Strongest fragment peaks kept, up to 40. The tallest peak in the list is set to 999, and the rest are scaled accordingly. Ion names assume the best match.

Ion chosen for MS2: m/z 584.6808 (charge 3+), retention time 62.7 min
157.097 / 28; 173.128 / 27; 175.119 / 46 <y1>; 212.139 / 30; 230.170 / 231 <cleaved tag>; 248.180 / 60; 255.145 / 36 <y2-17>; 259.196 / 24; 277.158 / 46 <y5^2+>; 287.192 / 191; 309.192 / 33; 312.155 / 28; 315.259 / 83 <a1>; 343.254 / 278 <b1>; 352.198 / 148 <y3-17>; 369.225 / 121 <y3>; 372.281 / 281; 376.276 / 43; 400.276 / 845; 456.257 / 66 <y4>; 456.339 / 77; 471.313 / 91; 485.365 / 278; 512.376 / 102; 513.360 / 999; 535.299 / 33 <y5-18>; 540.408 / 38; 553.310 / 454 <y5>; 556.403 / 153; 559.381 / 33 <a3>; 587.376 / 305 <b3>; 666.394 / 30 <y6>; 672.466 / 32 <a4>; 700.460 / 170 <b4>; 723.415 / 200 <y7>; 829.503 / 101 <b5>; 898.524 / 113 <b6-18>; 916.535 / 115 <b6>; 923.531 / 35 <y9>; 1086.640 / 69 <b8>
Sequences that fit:
#1 (tmt)-IPFLESLGLPSPPR (confidence 99%)
Formula: C80[13C]4H135N18[15N]O21
Precursor error: +1.2 ppm
Explained intensity: 45%
Backbone bonds with an ion: 11 of 13
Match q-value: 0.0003
Precursor neutral mass: 1751.021 Da
Residues the ladder does not order: P2-F3

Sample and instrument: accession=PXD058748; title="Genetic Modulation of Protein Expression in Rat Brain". The sample under study is from Rattus norvegicus. Sample details: material: whole brain. For digestion, trypsin was used. Instrument: Orbitrap Fusion, HCD.